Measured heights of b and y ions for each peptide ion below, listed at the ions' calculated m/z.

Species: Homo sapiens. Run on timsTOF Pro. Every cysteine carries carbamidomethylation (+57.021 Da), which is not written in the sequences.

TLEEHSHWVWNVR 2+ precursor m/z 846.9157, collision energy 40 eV
473.224, 44 <b4>
574.310, 84 <y4>
610.283, 67 <b5>
673.378, 63 <y5>
697.315, 41 <b6>
834.374, 33 <b7>
859.457, 41 <y6>
996.516, 100 <y7>
1020.453, 68 <b8>
1083.548, 87 <y8>

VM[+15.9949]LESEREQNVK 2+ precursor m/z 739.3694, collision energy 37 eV
247.111, 87 <b2>
360.195, 35 <b3>
360.224, 43 <y3>
489.238, 100 <b4>
773.426, 51 <y6>
902.469, 33 <y7>
990.456, 43 <b8>
1118.544, 63 <y9>
1331.626, 38 <b11>

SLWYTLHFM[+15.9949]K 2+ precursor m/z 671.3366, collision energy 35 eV
294.148, 35 <y2>
387.203, 43 <b3>
441.217, 27 <y3>
550.266, 18 <b4>
578.276, 100 <y4>
651.314, 46 <b5>
691.360, 17 <y5>
792.407, 46 <y6>
955.471, 28 <y7>
1141.550, 85 <y8>

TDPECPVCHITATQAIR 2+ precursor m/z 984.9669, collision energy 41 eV
443.177, 29 <b4>
588.346, 41 <y5>
603.208, 100 <b5>
760.431, 52 <y7>
799.329, 69 <b7>
959.360, 72 <b8>
1010.574, 77 <y9>
1209.503, 31 <b10>
1366.726, 87 <y12>

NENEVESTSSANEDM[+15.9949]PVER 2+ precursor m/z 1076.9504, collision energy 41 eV
244.093, 28 <b2>
304.162, 52 <y2>
358.136, 35 <b3>
487.178, 100 <b4>
500.283, 90 <y4>
586.247, 72 <b5>
647.318, 35 <y5>
715.289, 25 <b6>
762.345, 32 <y6>
802.321, 29 <b7>
891.388, 18 <y7>
903.369, 18 <b8>
990.401, 33 <b9>
1005.431, 35 <y8>
1076.468, 32 <y9>
1077.433, 52 <b10>
1148.470, 40 <b11>
1163.500, 33 <y10>
1262.513, 23 <b12>
1351.579, 29 <y12>
1438.611, 18 <y13>
1653.618, 14 <b15>
1666.722, 19 <y15>

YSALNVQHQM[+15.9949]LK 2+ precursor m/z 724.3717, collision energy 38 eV
260.197, 35 <y2>
322.140, 100 <b3>
407.232, 34 <y3>
435.224, 32 <b4>
535.291, 37 <y4>
549.267, 18 <b5>
648.335, 47 <b6>
672.350, 53 <y5>
800.408, 30 <y6>
899.477, 29 <y7>
1013.520, 17 <y8>
1126.604, 24 <y9>
1188.547, 18 <b10>
1284.673, 31 <y11>

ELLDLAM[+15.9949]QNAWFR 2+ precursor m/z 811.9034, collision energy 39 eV
243.134, 88 <b2>
322.187, 64 <y2>
356.218, 40 <b3>
471.245, 74 <b4>
508.267, 56 <y3>
579.304, 69 <y4>
584.329, 69 <b5>
655.366, 9 <b6>
693.347, 50 <y5>
802.401, 35 <b7>
821.405, 100 <y6>
930.460, 21 <b8>
968.441, 40 <y7>
1039.478, 72 <y8>
1044.503, 18 <b9>
1115.540, 30 <b10>
1152.562, 26 <y9>
1267.589, 18 <y10>
1301.620, 16 <b11>
1380.673, 38 <y11>

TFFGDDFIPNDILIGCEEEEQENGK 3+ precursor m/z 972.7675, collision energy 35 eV
249.123, 85 <b2>
318.177, 70 <y3>
447.220, 46 <y4>
575.278, 30 <y5>
626.243, 85 <y10^2>
654.754, 89 <y11^2>
704.321, 52 <y6>
767.838, 83 <y13^2>
824.380, 71 <y14^2>
830.336, 82 <b7>
833.364, 100 <y7>
943.420, 91 <b8>
962.406, 98 <y8>
987.441, 40 <y17^2>
1251.479, 13 <y10>
1261.055, 33 <y22^2>
1269.542, 39 <b11>
1308.501, 54 <y11>
1382.626, 59 <b12>